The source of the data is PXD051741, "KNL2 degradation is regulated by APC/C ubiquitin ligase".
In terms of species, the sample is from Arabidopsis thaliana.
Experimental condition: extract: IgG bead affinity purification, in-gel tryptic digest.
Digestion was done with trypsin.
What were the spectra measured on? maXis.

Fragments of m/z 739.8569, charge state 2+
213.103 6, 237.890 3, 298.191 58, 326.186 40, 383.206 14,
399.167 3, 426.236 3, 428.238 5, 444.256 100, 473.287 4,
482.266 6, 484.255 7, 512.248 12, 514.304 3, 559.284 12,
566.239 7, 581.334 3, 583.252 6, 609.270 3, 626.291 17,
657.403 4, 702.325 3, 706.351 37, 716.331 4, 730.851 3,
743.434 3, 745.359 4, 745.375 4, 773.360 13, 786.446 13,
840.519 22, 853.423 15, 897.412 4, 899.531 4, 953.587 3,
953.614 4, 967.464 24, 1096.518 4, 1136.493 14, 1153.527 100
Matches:
  [Delta:H(2)C(2)]-LWGENFFDPATR (90%)
Theoretical neutral mass: 1477.6990 Da; Share of listed intensity explained: 80%; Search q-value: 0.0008; Species: Arabidopsis thaliana
Fragment matches:
213.103 6 [unknown], 237.890 3 [unknown], 298.191 58 [a(2)], 326.186 40 [b(2)], 383.206 14 [b(3)],
399.167 3 [unknown], 426.236 3 [unknown], 428.238 5 [unknown], 444.256 100 [y(4)], 473.287 4 [unknown],
482.266 6 [unknown], 484.255 7 [a(4)], 512.248 12 [b(4)], 514.304 3 [unknown], 559.284 12 [y(5)],
566.239 7 [unknown], 581.334 3 [unknown], 583.252 6 [unknown], 609.270 3 [b(5)-NH3], 626.291 17 [b(5)],
657.403 4 [unknown], 702.325 3 [unknown], 706.351 37 [y(6)], 716.331 4 [unknown], 730.851 3 [precursor-H2O^2+],
743.434 3 [unknown], 745.359 4 [unknown], 745.375 4 [unknown], 773.360 13 [b(6)], 786.446 13 [unknown],
840.519 22 [unknown], 853.423 15 [y(7)], 897.412 4 [unknown], 899.531 4 [unknown], 953.587 3 [unknown],
953.614 4 [unknown], 967.464 24 [y(8)], 1096.518 4 [y(9)], 1136.493 14 [y(10)-NH3], 1153.527 100 [y(10)]